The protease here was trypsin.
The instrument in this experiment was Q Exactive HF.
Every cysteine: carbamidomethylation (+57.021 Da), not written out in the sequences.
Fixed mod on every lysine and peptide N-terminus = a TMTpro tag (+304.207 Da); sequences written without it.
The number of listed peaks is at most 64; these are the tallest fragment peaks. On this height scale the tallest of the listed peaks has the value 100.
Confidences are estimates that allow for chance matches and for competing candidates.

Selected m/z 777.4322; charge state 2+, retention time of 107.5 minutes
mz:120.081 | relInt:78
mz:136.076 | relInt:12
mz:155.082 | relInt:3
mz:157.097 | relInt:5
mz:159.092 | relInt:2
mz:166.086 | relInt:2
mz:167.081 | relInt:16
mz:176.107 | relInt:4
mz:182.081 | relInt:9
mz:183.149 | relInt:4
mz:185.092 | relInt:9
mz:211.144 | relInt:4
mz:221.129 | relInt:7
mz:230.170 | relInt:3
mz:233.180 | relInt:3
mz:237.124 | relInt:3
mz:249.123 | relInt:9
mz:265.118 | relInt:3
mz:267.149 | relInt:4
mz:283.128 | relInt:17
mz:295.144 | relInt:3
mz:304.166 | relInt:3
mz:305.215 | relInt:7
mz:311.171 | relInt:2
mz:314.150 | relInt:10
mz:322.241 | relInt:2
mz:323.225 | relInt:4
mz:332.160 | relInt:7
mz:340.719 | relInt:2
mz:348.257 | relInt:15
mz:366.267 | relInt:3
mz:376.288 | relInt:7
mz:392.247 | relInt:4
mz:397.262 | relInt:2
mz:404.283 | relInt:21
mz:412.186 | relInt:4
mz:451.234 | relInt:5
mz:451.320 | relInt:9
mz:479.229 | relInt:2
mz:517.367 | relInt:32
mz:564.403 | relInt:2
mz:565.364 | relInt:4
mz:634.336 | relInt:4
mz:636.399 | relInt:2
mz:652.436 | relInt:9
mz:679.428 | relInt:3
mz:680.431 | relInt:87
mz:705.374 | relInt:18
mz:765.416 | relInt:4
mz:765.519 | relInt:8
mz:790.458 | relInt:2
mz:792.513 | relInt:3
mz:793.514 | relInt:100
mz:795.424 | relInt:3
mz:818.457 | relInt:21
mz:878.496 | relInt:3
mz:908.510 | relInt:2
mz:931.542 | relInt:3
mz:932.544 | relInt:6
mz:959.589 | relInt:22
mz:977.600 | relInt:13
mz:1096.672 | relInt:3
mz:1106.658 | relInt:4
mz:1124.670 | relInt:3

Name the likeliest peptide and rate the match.
VLYLPSFFTY 99%

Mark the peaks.
120.08 (imm F); 136.08 (imm Y); 157.10 (int. PS-CO); 167.08 (int. PS-H2O); 182.08 (y1); 183.15 (int. LP-CO); 185.09 (int. PS); 211.14 (int. LP); 221.13 (int. FT-CO); 249.12 (int. FT); 265.12 (y2-H2O); 267.15 (int. FF-CO); 283.13 (y2); 295.14 (int. FF); 305.22 (whole tag); 314.15 (int. PSF-H2O); 332.16 (int. PSF); 376.29 (a1); 404.28 (b1); 412.19 (y3-H2O); 479.23 (int. PSFF); 517.37 (b2); 652.44 (a3); 680.43 (b3); 765.52 (a4); 793.51 (b4); 959.59 (b6-H2O); 977.60 (b6); 1096.67 (a7); 1106.66 (b7-H2O); 1124.67 (b7)

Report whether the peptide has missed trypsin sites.
None were missed.

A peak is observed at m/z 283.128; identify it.
The peak at m/z 283.128 belongs to y2, i.e. the last 2 residues (TY), charge 1+.

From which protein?
Mitochondrial carrier homolog 1 (Mtch1, B0BN30), residues 126 to 135.